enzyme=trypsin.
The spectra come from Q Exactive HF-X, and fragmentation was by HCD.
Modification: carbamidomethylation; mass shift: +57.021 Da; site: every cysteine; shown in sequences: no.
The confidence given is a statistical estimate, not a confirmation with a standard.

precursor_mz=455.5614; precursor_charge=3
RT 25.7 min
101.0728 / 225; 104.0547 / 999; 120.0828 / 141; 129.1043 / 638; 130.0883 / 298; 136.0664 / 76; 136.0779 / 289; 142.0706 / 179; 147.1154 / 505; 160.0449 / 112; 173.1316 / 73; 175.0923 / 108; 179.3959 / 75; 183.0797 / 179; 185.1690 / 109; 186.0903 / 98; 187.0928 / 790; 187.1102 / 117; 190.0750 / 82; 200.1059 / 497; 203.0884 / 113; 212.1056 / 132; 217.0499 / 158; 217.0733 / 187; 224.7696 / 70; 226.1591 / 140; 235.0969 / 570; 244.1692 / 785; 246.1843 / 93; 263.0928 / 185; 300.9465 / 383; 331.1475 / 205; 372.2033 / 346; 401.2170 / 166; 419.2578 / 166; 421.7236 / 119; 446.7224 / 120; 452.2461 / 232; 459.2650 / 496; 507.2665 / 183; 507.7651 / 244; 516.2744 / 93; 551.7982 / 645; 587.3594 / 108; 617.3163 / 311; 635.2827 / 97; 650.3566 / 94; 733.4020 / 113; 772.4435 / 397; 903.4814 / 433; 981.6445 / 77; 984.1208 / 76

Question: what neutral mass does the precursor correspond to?
1363.662 Da, calculated as (m/z − 1.00728) × 3.

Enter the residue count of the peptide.
12 residues in total.

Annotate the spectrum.
147.1154 = y1, 459.2650 = y4, 587.3594 = y5, 772.4435 = y7, 903.4814 = y8, 452.2461 = y8^2, 516.2744 = y9^2, 551.7982 = y10^2, 617.3163 = y11^2, 263.0928 = b2, 129.1043 = y1-H2O, 130.0883 = y1-NH3, 507.2665 = y9-H2O^2, 507.7651 = y9-NH3^2, 235.0969 = a2, 175.0923 = int(MA-CO), 186.0903 = int(GQ), 200.1059 = int(AQ), 203.0884 = int(MA), 226.1591 = int(KP), 331.1475 = int(MAQ), 101.0728 = imm(Q), 104.0547 = imm(M)

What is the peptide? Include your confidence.
#1 MMAQMGQKPSQK: near certain

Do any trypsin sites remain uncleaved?
No missed sites.